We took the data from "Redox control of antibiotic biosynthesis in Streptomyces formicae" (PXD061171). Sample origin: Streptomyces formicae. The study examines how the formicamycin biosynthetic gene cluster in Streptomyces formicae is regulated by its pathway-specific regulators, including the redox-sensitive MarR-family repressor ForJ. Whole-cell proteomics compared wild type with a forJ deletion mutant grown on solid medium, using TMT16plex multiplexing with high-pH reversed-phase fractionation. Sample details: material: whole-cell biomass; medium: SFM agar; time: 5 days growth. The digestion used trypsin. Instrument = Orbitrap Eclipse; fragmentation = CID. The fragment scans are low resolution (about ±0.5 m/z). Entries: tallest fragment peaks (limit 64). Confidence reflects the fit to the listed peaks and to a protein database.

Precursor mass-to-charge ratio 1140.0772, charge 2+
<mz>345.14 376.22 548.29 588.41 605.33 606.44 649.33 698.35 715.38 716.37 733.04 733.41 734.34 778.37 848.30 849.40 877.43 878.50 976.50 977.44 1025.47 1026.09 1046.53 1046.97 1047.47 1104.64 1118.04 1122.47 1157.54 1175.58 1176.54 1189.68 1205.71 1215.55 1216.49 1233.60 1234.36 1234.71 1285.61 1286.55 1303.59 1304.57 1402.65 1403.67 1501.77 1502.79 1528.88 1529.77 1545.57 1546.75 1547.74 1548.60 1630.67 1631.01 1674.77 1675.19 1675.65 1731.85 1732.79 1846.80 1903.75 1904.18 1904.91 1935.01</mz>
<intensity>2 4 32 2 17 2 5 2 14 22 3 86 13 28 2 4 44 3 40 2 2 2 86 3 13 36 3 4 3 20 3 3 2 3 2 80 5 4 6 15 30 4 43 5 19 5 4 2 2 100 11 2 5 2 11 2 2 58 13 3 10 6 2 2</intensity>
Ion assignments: y3 at 345.14, b1 at 376.22, b3 at 548.29, y5 at 605.33, y5 M+1 at 606.44, b4 at 649.33, y6-H2O at 715.38, y6-NH3 at 716.37, y6 at 733.41, y6 M+1 at 734.34, b5 at 778.37, y7 at 848.30, a6 at 849.40, b6 at 877.43, b6 M+1 at 878.50, b7 at 976.50, b7 M+1 at 977.44, y9 at 1046.53, b8 at 1104.64, y10-H2O at 1157.54, y10 at 1175.58, y10 M+1 at 1176.54, a9 at 1205.71, b9-H2O at 1215.55, b9-H2O M+1 at 1216.49, b9 at 1233.60, y11-H2O at 1285.61, y11-NH3 at 1286.55, y11 at 1303.59, y11 M+1 at 1304.57, y12 at 1402.65, y12 M+1 at 1403.67, y13 at 1501.77, y13 M+1 at 1502.79, b12-H2O at 1528.88, b12 at 1546.75, b12 M+1 at 1547.74, y14 at 1630.67, b13 at 1674.77, y15 at 1731.85, y15 M+1 at 1732.79, y16 at 1846.80, y17 at 1903.75, b15 at 1935.01
Proposed peptides:
1. (tmtpro)-AGDTEVVQEPTDQPYGIR, near certain, 99%
Formula: C92[13C]7H156N24[15N]2O35; Intensity explained: 93%; Cleavages seen: 13 of 17; Protein's organism: Streptomyces formicae; Order not fixed by the main ion series: P10-T11, P14-Y15, G16-R18